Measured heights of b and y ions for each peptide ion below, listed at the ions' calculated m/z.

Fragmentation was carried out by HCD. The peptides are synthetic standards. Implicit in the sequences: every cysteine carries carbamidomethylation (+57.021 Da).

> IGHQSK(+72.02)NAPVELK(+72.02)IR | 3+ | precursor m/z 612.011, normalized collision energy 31
(1233.6222, 1.4) b11, (1111.6470, 1.4) y9, (1104.5796, 0.5) b10, (997.6041, 4.6) y8,
(926.5670, 100.0) y7, (908.4584, 20.4) b8, (837.4213, 18.6) b7, (829.5142, 25.3) y6,
(730.4457, 59.2) y5, (723.3784, 12.2) b6, (673.8568, 0.6) b12^2+, (617.3148, 0.5) b11^2+,
(601.4032, 25.9) y4, (552.7935, 3.8) b10^2+, (523.2623, 3.8) b5, (503.2592, 11.3) b9^2+,
(499.3057, 1.2) y8^2+, (488.3191, 12.7) y3, (463.7871, 27.5) y7^2+, (454.7329, 29.7) b8^2+,
(436.2303, 9.9) b4, (419.2143, 18.4) b7^2+, (415.2607, 0.5) y6^2+, (362.1928, 4.0) b6^2+,
(308.1717, 8.3) b3, (288.2030, 12.6) y2, (175.1190, 22.8) y1, (171.1128, 1.3) b2

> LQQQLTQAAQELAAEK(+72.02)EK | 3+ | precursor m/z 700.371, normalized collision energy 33
(1259.6478, 9.4) y11, (1239.6328, 7.3) b11, (1188.6107, 15.4) y10, (1117.5735, 19.7) y9,
(989.5150, 68.8) y8, (982.5316, 7.7) b9, (912.4785, 5.1) b16^2+, (911.4945, 11.8) b8,
(860.4724, 73.2) y7, (840.4574, 15.9) b7, (747.3883, 100.0) y6, (712.3988, 12.9) b6,
(676.3512, 68.2) y5, (611.3511, 26.4) b5, (605.3141, 26.5) y4, (498.2671, 20.7) b4,
(476.2715, 31.9) y3, (370.2085, 18.6) b3, (276.1554, 13.4) y2, (242.1499, 40.7) b2,
(147.1128, 28.7) y1

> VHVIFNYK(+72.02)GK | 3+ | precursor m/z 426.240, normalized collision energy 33
(873.4617, 2.5) b7, (710.3984, 3.8) b6, (681.3566, 8.0) y5, (596.3555, 6.5) b5,
(567.3137, 13.0) y4, (449.2871, 24.6) b4, (404.2504, 42.0) y3, (336.2030, 100.0) b3,
(284.1605, 2.4) y4^2+, (237.1346, 80.4) b2, (204.1343, 39.1) y2, (147.1128, 11.8) y1

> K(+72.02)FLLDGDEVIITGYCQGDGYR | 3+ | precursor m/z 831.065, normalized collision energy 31
(1202.6304, 9.5) b10, (1159.0383, 0.8) b20^2+, (1089.5463, 49.0) b9, (1075.4261, 19.0) y9,
(990.4778, 87.9) b8, (861.4352, 13.1) b7, (855.3414, 3.6) y7, (746.4083, 1.7) b6,
(708.8847, 1.5) b12^2+, (701.8246, 7.0) y12^2+, (695.3107, 53.5) y6, (689.3868, 11.7) b5,
(574.3599, 18.3) b4, (567.2521, 46.8) y5, (545.2768, 26.7) b9^2+, (538.2167, 12.5) y9^2+,
(510.2307, 4.0) y4, (461.2758, 40.9) b3, (395.2037, 100.0) y3, (348.1918, 48.0) b2,
(338.1823, 3.5) y2, (175.1190, 71.8) y1

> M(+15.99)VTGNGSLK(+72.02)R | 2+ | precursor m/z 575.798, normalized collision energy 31
(1003.5531, 7.7) y9, (904.4847, 100.0) y8, (803.4370, 43.3) y7, (746.4155, 6.6) y6,
(632.3726, 17.5) y5, (519.2231, 0.6) b5, (502.2802, 1.5) y9^2+, (488.3191, 5.2) y3,
(452.7460, 5.2) y8^2+, (405.1802, 1.0) b4, (402.2221, 3.3) y7^2+, (375.2350, 6.0) y2,
(373.7114, 0.4) y6^2+, (348.1588, 15.3) b3, (247.1111, 42.3) b2, (175.1190, 52.7) y1

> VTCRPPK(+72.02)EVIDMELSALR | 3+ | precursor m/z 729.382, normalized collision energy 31
(1275.6613, 8.6) y11, (1146.6188, 3.1) y10, (1047.5503, 45.0) y9, (1040.5193, 5.8) b8,
(934.4662, 100.0) y8, (911.4767, 1.2) b7, (835.4451, 24.5) y14^2+, (819.4393, 56.4) y7,
(711.3607, 1.8) b6, (688.3988, 45.8) y6, (559.3562, 37.6) y5, (524.2788, 2.6) y9^2+,
(446.2722, 42.3) y4, (361.1540, 2.6) b3, (359.2401, 1.8) y3, (288.2030, 9.6) y2,
(201.1234, 46.7) b2, (175.1190, 24.5) y1

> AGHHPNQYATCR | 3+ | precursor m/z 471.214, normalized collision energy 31
(1009.4520, 11.2) y8, (976.4384, 0.7) b9, (912.3992, 4.4) y7, (905.4012, 2.9) b8,
(798.3563, 7.4) y6, (742.3380, 27.7) b7, (670.7993, 4.1) y11^2+, (670.2977, 27.8) y5,
(614.2794, 4.7) b6, (507.2344, 100.0) y4, (505.2296, 11.2) y8^2+, (500.2365, 1.6) b5,
(453.2043, 8.0) b8^2+, (436.1973, 40.1) y3, (403.1837, 33.7) b4, (371.6726, 26.5) b7^2+,
(335.1496, 10.8) y2, (307.6433, 24.9) b6^2+, (266.1248, 12.2) b3, (254.1208, 14.2) y4^2+,
(218.6023, 2.0) y3^2+, (175.1190, 25.7) y1, (129.0659, 4.7) b2